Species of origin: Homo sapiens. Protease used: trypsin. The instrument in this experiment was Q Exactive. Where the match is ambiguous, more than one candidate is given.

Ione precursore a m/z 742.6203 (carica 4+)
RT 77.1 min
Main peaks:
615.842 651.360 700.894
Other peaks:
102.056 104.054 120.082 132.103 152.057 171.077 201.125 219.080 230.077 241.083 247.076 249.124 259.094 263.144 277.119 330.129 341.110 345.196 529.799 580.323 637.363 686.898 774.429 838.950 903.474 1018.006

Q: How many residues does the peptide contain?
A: Length: 24 residues.

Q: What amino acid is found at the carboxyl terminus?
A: Residue: leucine or isoleucine (L/I).

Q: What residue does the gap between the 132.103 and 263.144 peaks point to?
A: The observed gap, 131.041, agrees with the residue mass of methionine (M), 131.040.

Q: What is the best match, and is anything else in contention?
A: (tmt)-DK(tmt)PSGDTAAVFEEGGDVDDLLDMI
Conf.: 0.99

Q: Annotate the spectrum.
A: 102.056 -> E immonium; 104.054 -> M immonium; 120.082 -> F immonium; 132.103 -> y1; 219.080 -> int DM-CO; 230.077 -> int GGD; 241.083 -> int EE-H2O; 247.076 -> int DM; 249.124 -> int FE-CO; 259.094 -> int EE; 263.144 -> y2; 277.119 -> int FE; 330.129 -> int DVD; 345.196 -> b1; 529.799 -> b6 2+; 580.323 -> b7 2+; 615.842 -> b8 2+; 651.360 -> b9 2+; 700.894 -> b10 2+; 774.429 -> b11 2+; 838.950 -> b12 2+; 903.474 -> b13 2+; 1018.006 -> b16 2+